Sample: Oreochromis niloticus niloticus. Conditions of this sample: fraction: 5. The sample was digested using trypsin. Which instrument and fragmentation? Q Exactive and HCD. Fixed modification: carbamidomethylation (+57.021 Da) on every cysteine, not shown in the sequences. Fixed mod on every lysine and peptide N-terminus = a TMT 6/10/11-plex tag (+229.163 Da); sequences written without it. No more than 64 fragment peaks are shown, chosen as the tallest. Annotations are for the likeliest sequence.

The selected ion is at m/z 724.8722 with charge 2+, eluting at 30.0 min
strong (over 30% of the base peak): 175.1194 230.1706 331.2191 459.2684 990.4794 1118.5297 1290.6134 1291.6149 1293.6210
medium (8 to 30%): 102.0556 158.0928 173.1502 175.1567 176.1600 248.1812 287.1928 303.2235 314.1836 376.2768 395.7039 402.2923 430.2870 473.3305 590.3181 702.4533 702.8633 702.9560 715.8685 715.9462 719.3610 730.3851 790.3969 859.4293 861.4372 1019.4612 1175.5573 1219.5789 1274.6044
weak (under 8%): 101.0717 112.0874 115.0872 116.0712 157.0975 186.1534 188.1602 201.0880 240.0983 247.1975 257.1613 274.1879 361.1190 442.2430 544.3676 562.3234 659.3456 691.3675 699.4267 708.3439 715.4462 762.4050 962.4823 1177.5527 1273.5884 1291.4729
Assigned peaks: y1 (175.1194), y2 (274.1879), y4 (459.2684), y6 (659.3456), y7 (730.3851), y8 (859.4293), y9 (1019.4612), b1 (331.2191), b2 (430.2870), b3 (590.3181), b4 (719.3610), b5 (790.3969), b6 (861.4372), b7 (990.4794), b8 (1118.5297), b9 (1175.5573), y1-NH3 (158.0928), y2-NH3 (257.1613), y3-NH3 (314.1836), y4-NH3 (442.2430), a1 (303.2235), a2 (402.2923), a3 (562.3234), a4 (691.3675), a5 (762.4050), a7 (962.4823), p-H2O++ (715.8685), int(GV) (157.0975), int(EA) (201.0880), int(CEA) (361.1190), immonium Q (101.0717), immonium E (102.0556), immonium R-NH3 (112.0874), cleaved tag (230.1706)
Candidates:
* TVCEAAEQGVR, 0.99
PTMs: only the fixed ones
Chemical formula: C56[13C]4H102N17[15N]O21S
Monoisotopic mass: 1447.7292 Da
Precursor mass error: +0.4 ppm
Backbone bonds with an ion: 10 of 10
Order not fixed by the main ion series: none